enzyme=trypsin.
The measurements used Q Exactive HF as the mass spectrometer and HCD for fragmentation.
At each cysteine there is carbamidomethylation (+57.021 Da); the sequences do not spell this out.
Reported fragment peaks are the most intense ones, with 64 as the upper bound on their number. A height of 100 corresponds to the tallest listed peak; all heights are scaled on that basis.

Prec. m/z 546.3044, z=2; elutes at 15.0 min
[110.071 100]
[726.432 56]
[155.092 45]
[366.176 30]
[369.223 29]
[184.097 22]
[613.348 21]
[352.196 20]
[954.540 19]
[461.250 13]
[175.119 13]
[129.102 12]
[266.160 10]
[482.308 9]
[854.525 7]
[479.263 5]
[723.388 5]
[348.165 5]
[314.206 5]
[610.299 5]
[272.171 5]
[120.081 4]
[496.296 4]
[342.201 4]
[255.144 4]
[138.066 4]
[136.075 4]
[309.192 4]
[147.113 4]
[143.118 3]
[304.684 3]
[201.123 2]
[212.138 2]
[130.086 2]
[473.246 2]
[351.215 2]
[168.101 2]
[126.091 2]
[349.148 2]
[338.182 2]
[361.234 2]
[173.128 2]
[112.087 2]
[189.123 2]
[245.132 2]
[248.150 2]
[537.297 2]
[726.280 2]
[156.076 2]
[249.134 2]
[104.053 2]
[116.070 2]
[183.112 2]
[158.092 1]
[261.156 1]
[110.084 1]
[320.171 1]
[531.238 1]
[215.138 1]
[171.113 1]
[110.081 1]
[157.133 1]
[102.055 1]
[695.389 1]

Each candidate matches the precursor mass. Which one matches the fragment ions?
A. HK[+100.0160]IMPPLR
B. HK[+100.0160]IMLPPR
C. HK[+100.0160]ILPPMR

(B)
Matching the b and y ions to the spectrum gives 8 for A, 11 for B and 6 for C.

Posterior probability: 99%
What each peak is:
104.05 immonium M
110.07 immonium H
112.09 immonium R-NH3
158.09 y1-NH3
175.12 y1
245.13 IM internal
255.14 y2-NH3
272.17 y2
314.21 K[+100.0160]I-CO internal
338.18 a2
342.20 K[+100.0160]I internal
348.17 b2-H2O
349.15 b2-NH3
351.22 y3-H2O
352.20 y3-NH3
366.18 b2
369.22 y3
461.25 b3-H2O
473.25 K[+100.0160]IM internal
479.26 b3
482.31 y4
537.30 p-H2O(2+)
610.30 b4
613.35 y5
695.39 a5
723.39 b5
726.43 y6
954.54 y7